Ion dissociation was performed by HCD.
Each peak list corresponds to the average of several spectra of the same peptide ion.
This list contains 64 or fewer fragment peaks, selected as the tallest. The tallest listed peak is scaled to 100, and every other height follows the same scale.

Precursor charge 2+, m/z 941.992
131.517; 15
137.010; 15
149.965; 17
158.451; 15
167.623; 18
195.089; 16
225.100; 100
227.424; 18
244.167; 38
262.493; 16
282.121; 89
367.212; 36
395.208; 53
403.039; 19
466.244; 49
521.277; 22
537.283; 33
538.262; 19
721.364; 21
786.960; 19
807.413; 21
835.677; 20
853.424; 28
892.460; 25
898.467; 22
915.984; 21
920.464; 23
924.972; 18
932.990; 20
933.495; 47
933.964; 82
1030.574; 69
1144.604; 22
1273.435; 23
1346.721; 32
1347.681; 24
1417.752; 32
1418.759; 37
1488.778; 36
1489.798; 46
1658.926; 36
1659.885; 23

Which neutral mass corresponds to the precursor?
The calculation (m/z − 1.00728) × 2 returns 1881.969 Da.

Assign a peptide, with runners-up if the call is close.
SHGIAATTNPGLNKNYPK
Assignment confidence: high

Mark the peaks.
225.100: b2, 282.121: b3, 1030.574: y9, 395.208: b4, 466.244: b5, 1489.798: y14 13C, 244.167: y2, 1418.759: y13 13C, 1488.778: y14, 367.212: a4, 1658.926: y16, 537.283: b6, 1417.752: y13, 1346.721: y12, 853.424: b9, 898.467: y17++, 1144.604: y10, 521.277: y4, 721.364: b8-H2O, 932.990: p-H2O++, 195.089: int. HG

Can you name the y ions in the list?
y2, y4, y9, y10, y12, y13, y14, y16 and y17.